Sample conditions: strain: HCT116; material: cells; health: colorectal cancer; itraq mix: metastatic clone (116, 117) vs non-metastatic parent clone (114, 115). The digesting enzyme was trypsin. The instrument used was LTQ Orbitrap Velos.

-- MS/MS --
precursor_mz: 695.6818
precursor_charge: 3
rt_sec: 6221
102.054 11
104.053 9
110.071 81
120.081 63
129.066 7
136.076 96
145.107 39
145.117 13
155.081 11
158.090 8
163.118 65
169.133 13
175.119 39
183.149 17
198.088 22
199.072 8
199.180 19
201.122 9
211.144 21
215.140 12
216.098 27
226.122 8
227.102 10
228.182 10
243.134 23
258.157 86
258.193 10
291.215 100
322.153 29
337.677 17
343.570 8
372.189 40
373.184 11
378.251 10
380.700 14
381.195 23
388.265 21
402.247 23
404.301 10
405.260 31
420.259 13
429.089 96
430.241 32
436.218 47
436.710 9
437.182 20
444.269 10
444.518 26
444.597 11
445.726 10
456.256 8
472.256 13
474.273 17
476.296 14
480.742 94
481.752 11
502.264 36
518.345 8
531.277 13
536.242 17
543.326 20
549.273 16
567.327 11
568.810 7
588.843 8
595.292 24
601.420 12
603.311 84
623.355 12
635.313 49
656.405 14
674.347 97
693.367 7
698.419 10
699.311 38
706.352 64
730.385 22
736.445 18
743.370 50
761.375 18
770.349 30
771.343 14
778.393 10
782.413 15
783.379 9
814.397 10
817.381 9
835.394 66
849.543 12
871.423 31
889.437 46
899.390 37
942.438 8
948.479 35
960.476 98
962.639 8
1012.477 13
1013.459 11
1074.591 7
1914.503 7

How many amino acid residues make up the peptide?
Peptide length = 17 residues.

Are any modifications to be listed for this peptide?
Affirmative: an iTRAQ 4-plex tag on the N-terminus and oxidation on M16.

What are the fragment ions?
175.119: y_1 +R; 322.153: y_2 +M[Oxidation]; 437.182: y_3 +D; 699.311: y_5 +YV; 770.349: y_6 +A; 899.390: y_7 +E; 1012.477: y_8 +I; 706.352: y_12^2; 258.193: b_1 +[iTRAQ4plex]-L; 474.273: b_3 +SE; 603.311: b_4 +E; 674.347: b_5 +A; 761.375: b_6 +S; 889.437: b_7 +Q; 960.476: b_8 +A; 158.090: y_1-NH3; 258.157: y_2-CH4SO; 373.184: y_3-CH4SO; 635.313: y_5-CH4SO; 835.394: y_7-CH4SO; 948.479: y_8-CH4SO; 456.256: b_3-H2O; 743.370: b_6-H2O; 871.423: b_7-H2O; 102.054: E immonium; 104.053: M immonium; 136.076: Y immonium

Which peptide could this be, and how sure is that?
[iTRAQ4plex]-LSEEASQALIEAYVDM[Oxidation]R
Assignment confidence: very strong, 99%

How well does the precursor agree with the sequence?
Against the calculated m/z of 695.6812, the error is +0.9 ppm.

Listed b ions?
b1, b3, b4, b5, b6, b7 and b8.

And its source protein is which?
DNA replication licensing factor MCM4 (MCM4, P33991), residues 702 to 718.

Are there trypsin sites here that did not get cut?
The peptide contains none.